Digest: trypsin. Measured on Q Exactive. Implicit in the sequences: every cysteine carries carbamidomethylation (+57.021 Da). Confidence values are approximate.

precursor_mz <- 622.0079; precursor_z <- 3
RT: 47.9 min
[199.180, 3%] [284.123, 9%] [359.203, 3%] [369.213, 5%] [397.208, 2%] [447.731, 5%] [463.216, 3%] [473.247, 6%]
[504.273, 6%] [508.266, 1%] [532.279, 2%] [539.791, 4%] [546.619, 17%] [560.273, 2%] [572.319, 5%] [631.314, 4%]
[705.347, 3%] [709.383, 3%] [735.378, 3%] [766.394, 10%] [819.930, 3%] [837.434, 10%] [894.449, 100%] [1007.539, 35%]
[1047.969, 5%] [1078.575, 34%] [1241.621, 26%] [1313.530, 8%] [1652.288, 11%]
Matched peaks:
ion	m/z
y3 +PSR	359.203
y4 +N	473.247
y5 +V	572.319
y7 +GH	766.394
y8 +A	837.434
y9 +G	894.449
y9^2+	447.731
y10 +I	1007.539
y10^2+	504.273
y11 +A	1078.575
y11^2+	539.791
y14^2+ +DIY	735.378
y16^3+ +PA	546.619
a2	199.180
int PAD	284.123
int LPAD	397.208
int ADIY	463.216
int PADIY	560.273
Candidates, best first:
- LLPADIYAIGAGHVNPSR	near certain, 99%
Molecular formula: C84H134N24O24; Theoretical neutral mass: 1863.0003 Da; Precursor mass error: +0.9 ppm; Matched intensity: 79%; Backbone bonds with an ion: 10 of 17; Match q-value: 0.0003; Measured neutral mass: 1863.002 Da; Stretches of unproven order: P3-A4, D5-Y7, G12-H13, P16-R18